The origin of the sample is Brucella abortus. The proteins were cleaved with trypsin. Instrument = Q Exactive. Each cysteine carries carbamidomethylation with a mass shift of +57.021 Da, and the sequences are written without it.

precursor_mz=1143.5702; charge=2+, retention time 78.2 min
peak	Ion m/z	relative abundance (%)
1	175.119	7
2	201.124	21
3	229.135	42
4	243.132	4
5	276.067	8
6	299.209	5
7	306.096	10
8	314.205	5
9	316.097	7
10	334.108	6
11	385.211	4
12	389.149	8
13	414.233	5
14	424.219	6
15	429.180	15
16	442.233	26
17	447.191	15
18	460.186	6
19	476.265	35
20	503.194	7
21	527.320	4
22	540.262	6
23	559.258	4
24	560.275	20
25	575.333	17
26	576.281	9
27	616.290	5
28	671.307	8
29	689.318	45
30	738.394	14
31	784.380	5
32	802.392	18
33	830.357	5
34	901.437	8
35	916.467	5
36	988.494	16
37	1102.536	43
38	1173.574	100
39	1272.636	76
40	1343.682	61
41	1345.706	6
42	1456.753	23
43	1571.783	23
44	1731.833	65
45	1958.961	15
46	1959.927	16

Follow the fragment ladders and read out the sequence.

The neutral mass of the precursor (m/z 1143.5702, 2+) is 2285.126 Da.

y series (read from the C-terminus; start 19.018, water plus a proton):
y1 175.119: +156.101 = R
y 476.265: +301.146 = an open gap
y 575.333: +99.068 = V
y 738.394: +163.061 = Y
y 988.494: +250.100 = possibly S + Y
y 1102.536: +114.042 = N
y 1173.574: +71.038 = A
y 1272.636: +99.062 = V
y 1343.682: +71.046 = A
y 1456.753: +113.071 = L/I
y 1571.783: +115.030 = D
y 1731.833: +160.050 = C(+57.02)
y 1958.961: +227.128 = possibly A + R, or L/I + N, or Q + V
The last y ion falls 327.17 short of MH+, which corresponds to an open gap

b ladder as read from the N-terminus, with a proton (1.007) as the base:
b 385.211: +384.204 = an open gap
b 442.233: +57.022 = G
b 830.357: +388.124 = an open gap

Between the cleavages of b 385.211 and y 1958.961, by the precursor mass: 57.03 = G
Between the cleavages of b 442.233 and y 1731.833, by the precursor mass: 113.07 = L/I

Putting the steps together: [327.17 Da]GGLCDLAVAN[250.100 Da]YV[301.146 Da]R. This is not a full sequence. Any L could be I.

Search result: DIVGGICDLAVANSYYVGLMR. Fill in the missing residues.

DIV accounts for the 327.17 gap (calc. 327.179).
SY accounts for the 250.100 gap (calc. 250.095).
GLM accounts for the 301.146 gap (calc. 301.146).
Total: 2285.118 Da calculated, 2285.126 Da from the precursor.

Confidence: 99%
Interpreted peaks:
ion	m/z
y1	175.12
a2	201.12
internal-CD	276.07
b4	385.21
internal-ICD	389.15
a5	414.23
b5-H2O	424.22
b5	442.23
internal-CDLA	460.19
y4	476.27
y5	575.33
y6	738.39
b8	830.36
y8	988.49
y9	1102.54
y10	1173.57
y11	1272.64
y12	1343.68
y13	1456.75
y14	1571.78
y15	1731.83
y18	1958.96